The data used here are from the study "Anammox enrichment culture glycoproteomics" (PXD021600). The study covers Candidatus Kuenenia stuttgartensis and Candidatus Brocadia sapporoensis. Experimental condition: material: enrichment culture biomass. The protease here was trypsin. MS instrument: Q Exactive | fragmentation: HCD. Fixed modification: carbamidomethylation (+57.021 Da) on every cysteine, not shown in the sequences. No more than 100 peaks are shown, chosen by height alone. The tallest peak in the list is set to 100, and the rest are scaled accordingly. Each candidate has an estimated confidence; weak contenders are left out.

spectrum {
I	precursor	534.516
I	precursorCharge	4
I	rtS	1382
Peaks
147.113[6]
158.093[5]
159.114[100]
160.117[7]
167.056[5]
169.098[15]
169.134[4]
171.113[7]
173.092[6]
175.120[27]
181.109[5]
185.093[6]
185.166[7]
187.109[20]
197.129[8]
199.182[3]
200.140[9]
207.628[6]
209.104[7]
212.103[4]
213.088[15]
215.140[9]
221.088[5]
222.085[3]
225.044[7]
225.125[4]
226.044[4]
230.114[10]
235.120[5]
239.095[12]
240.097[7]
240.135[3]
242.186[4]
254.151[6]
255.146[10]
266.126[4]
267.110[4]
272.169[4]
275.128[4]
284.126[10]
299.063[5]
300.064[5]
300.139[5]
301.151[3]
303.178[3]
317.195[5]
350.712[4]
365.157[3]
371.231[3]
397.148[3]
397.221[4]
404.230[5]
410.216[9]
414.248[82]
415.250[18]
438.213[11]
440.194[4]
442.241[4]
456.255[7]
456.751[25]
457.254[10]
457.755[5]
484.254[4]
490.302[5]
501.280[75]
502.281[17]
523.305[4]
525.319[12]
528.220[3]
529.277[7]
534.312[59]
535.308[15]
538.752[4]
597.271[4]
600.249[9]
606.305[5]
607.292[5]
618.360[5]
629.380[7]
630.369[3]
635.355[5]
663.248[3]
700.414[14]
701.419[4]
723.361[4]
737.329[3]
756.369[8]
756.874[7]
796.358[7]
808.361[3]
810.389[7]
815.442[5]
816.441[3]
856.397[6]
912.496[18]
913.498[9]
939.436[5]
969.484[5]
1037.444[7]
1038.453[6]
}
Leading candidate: SVTQAHPAMANDPN[Deamidated]AKPTGAR [99%]
Elemental formula: C88H143N29O31S
Theoretical neutral mass: 2134.0226 Da
Bonds covered: 10 of 20
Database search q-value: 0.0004
Observed mass: 2134.035 Da
Order not shown by the fragments: S1-V2, T3-H6, P7-D12, G19-A20
Matched peaks: y1-NH3 = 158.093 | a2 = 159.114 | a2+i = 160.117 | b2-H2O = 169.098 | y1 = 175.120 | internal AH-CO = 181.109 | internal DP-CO = 185.093 | b2 = 187.109 | internal AK = 200.140 | internal AH = 209.104 | internal TQ-H2O = 212.103 | internal DP = 213.088 | internal TQ = 230.114 | internal HP = 235.120 | internal PN[Deamidated]A = 284.126 | internal PAM = 300.139 | internal TQA = 301.151 | y3 = 303.178 | y7²⁺ = 350.712 | y4 = 404.230 | internal TQAH = 438.213 | y9²⁺ = 456.751 | y9²⁺+i = 457.254 | y9²⁺+2i = 457.755 | y5-NH3 = 484.254 | y5 = 501.280 | y5+i = 502.281 | internal PAMAND = 600.249 | b6-H2O = 606.305 | b6-NH3 = 607.292 | y6 = 629.380 | y7 = 700.414 | y7+i = 701.419 | y15²⁺ = 756.369 | y15²⁺+i = 756.874 | y8 = 815.442 | y8+i = 816.441 | y9 = 912.496 | y9+i = 913.498